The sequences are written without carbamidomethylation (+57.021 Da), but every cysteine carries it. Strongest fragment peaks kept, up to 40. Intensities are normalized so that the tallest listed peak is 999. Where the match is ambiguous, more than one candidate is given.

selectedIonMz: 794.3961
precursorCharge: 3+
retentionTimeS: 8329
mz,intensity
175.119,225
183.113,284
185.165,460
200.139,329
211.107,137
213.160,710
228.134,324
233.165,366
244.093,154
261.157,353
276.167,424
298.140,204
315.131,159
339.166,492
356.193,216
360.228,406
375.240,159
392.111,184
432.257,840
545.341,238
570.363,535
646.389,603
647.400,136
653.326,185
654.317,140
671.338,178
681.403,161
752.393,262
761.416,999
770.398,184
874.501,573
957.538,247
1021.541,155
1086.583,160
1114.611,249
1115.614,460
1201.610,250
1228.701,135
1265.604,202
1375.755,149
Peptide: QVQVDTVFAQDEM[+15.9949]IDTIGVTR (very high)
Chemical formula: C101H165N27O37S
Calculated monoisotopic mass: 2380.1580 Da
Error: +3.5 ppm
Bonds covered: 14 of 20
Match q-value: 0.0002
Order taken from the database: Q1-V2, V4-T6, F8-Q10, D11-E12
Fragment ions: y1 175.119 | y2 276.167 | y3 375.240 | y4 432.257 | y5 545.341 | y6 646.389 | y7 761.416 | y8 874.501 | y9 1021.541 | y11 1265.604 | b2 228.134 | b3 356.193 | b6 671.338 | b7 770.398 | y9-64 957.538 | y10-64 1086.583 | y11-64 1201.610 | b2-17 211.107 | b3-17 339.166 | b6-18 653.326 | b7-18 752.393 | a2 200.139 | int QD 244.093 | int AQD 315.131 | int DEM[+15.9949] 392.111

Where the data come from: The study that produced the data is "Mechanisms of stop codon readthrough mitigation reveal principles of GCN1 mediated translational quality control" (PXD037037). Organisms in this study: Caenorhabditis elegans and Homo sapiens. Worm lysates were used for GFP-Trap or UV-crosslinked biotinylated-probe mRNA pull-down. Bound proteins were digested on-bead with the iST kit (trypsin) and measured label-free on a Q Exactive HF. Digestion protease: trypsin. Instrument: Q Exactive HF (fragmentation by HCD).